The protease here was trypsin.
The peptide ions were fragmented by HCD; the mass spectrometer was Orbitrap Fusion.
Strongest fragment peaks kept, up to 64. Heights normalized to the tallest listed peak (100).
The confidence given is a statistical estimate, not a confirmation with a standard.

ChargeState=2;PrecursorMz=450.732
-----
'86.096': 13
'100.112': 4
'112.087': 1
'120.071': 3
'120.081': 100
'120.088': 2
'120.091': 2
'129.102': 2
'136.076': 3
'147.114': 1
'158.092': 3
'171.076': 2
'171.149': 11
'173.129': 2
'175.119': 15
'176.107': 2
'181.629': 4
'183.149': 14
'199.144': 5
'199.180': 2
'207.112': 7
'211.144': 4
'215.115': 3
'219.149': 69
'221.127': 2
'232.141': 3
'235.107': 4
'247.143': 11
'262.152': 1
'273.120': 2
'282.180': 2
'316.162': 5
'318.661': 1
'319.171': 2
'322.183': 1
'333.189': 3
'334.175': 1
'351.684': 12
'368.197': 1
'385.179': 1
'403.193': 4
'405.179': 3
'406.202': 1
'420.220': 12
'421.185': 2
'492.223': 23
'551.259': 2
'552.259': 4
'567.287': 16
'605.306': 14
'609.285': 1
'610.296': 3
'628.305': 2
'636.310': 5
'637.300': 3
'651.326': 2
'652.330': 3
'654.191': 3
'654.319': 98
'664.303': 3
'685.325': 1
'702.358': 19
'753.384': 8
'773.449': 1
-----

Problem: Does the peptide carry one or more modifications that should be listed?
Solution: No, none.

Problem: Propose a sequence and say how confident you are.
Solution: FVSFSTGR
Confidence in the match: 0.99
Close rivals: -

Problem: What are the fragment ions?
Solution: immonium R-17 (112.087), immonium F (120.081), y(1)-17 (158.092), y(1) (175.119), internal-SF-28 (207.112), y(2)-17 (215.115), a(2) (219.149), y(2) (232.141), internal-SF (235.107), b(2) (247.143), b(3)-18 (316.162), y(6)-18^2 (318.661), y(3) (333.189), b(3) (334.175), y(7)-18^2 (368.197), y(4)-17 (403.193), y(4) (420.220), y(5) (567.287), y(6)-18 (636.310), y(6)-17 (637.300), y(6) (654.319), y(7) (753.384)

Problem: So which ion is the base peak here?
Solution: Assignment for m/z 120.081: immonium F, i.e. the immonium ion of phenylalanine.

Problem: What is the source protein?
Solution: Dihomomethionine N-hydroxylase (CYP79F1, Q949U1), residues 463 to 470; the same sequence is also encoded elsewhere (other genes: 9).

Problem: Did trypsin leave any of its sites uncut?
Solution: Zero.

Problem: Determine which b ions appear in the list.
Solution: b2 and b3.